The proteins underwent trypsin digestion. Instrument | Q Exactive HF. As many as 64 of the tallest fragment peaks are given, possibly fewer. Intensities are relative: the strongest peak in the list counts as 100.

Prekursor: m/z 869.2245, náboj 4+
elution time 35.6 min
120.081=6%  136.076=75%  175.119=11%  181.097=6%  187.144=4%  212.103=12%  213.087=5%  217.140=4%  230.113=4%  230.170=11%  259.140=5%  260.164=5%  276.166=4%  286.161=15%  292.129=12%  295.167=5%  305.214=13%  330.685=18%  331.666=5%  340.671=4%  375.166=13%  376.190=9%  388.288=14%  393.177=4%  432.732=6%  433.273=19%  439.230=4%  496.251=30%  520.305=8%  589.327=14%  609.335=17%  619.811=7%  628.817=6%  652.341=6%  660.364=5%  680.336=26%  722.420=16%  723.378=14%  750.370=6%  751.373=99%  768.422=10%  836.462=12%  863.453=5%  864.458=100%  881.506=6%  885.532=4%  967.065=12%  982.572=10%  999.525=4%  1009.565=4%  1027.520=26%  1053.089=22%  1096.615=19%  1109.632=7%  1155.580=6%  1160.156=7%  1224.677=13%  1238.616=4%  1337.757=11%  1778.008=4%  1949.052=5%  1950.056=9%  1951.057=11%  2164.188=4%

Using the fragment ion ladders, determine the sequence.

The precursor m/z of 869.2245 at charge 4+ translates to a neutral mass of 3472.869 Da.

y ions: C-terminus first, starting mass water plus a proton (19.018):
y1 175.119: +156.101 = R
y2 276.166: +101.047 = T
y3 439.230: +163.064 = Y
y4 496.251: +57.021 = G
y5 609.335: +113.084 = L/I
y6 722.420: +113.085 = L/I
y8 982.572: +260.152 = tentatively F + L/I, order unknown
y9 1096.615: +114.043 = N
y10 1224.677: +128.062 = Q
y11 1337.757: +113.080 = L/I
From the final y ion to the full peptide (MH+): 2136.12 = unidentified residues

b ladder as read from the N-terminus, with a proton (1.007) as the base:
b1 433.273: +432.266 = Q with the terminal +304.21
b2 520.305: +87.032 = S
b3 680.336: +160.031 = C(+57.02)
b4 751.373: +71.037 = A
b5 864.458: +113.085 = L/I
b6 1027.520: +163.062 = Y
b7 1155.580: +128.060 = Q

The complement of y 1337.757 lies 981.55 from b 1155.580: unidentified residues

Combined: [TMTpro]-QSC[Carbamidomethyl]ALYQ<981.55>LQN<260.152>LLGYTR. These steps give only the mass of each gap. Read L as L or I.

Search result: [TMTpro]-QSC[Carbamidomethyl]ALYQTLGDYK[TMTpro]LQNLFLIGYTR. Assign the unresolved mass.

TLGDYK[TMTpro] accounts for the 981.55 gap (calc. 981.546).
LF accounts for the 260.152 gap (calc. 260.152).
The whole peptide comes to 3472.867 Da, against 3472.869 measured.

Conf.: 99%
Identified fragments:
120.081,imm. F
136.076,imm. Y
175.119,y1
212.103,internal QT-H2O
230.113,internal QT
259.140,y2-NH3
276.166,y2
292.129,internal YQ
305.214,tag ion
375.166,internal YQT-H2O
393.177,internal YQT
433.273,b1
439.230,y3
496.251,y4
520.305,b2
609.335,y5
652.341,a3
680.336,b3
722.420,y6
723.378,a4
751.373,b4
768.422,internal GDYK[TMTpro]
836.462,a5
864.458,b5
885.532,y12²⁺
967.065,y13²⁺
982.572,y8
999.525,a6
1027.520,b6
1053.089,y15²⁺
1096.615,y9
1109.632,y16²⁺
1155.580,b7
1160.156,y17²⁺
1224.677,y10
1238.616,b8-H2O
1337.757,y11